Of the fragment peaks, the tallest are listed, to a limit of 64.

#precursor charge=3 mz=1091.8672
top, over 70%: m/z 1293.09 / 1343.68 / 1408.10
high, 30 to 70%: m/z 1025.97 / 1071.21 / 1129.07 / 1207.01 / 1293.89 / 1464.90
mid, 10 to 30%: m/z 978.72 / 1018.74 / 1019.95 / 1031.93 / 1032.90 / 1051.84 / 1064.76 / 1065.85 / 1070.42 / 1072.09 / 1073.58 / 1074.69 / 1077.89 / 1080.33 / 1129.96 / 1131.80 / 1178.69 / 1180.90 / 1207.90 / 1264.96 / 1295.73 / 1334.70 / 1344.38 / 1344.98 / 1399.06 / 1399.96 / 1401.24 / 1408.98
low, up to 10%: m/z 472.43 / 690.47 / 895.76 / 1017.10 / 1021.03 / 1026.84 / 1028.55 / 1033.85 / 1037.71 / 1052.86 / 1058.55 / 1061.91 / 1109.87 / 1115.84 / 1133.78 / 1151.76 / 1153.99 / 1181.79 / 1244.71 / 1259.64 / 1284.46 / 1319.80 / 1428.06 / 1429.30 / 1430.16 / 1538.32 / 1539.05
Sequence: AQM(+15.99)IETGDGVDWATAEALAFATLLAEGNHVR (90%)
Calculated monoisotopic mass: 3272.5772 Da
Bond coverage: 7 of 30
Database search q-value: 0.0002
Neutral mass: 3272.580 Da
Order not shown by the fragments: A1-Q2, M3-I4, E5-T6, G7-D8, G9-V10, W12-T22, L23-R31
Ions assigned: 690.47: b6, 1025.97: y29³⁺, 1071.21: y20²⁺, 1129.07: y21²⁺, 1133.78: b22²⁺, 1207.01: y23²⁺, 1293.09: y25²⁺, 1408.10: y27²⁺

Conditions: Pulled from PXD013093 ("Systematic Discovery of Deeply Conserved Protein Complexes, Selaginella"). Organism of origin: Selaginella moellendorffii. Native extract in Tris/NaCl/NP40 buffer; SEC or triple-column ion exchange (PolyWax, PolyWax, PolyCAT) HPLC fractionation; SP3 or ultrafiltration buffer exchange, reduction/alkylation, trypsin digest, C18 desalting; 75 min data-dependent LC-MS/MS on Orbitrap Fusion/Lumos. Digestion was done with trypsin. The peptides were measured on Orbitrap Fusion Lumos. The fragment scans are low resolution (about ±0.5 m/z).